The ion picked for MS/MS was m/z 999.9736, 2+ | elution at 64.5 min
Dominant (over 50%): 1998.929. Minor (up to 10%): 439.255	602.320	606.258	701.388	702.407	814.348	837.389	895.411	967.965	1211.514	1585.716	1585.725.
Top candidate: IPDIYVSPYHYM[Oxidation]DDVR (good)
Mods: oxidation on M12
Formula: C91H131N21O28S
Calculated mass: 1997.9193 Da
Intensity explained: 96%
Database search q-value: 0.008
Annotated peaks: b4 at 439.255, b5 at 602.320, y9++ at 606.258, b6 at 701.388, y6 at 814.348, y13++ at 837.389, precursor-CH4SO++ at 967.965, y9 at 1211.514, precursor at 1998.929

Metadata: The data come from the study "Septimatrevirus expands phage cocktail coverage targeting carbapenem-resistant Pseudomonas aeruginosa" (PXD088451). Cleavage enzyme: trypsin. Spectra from timsTOF HT.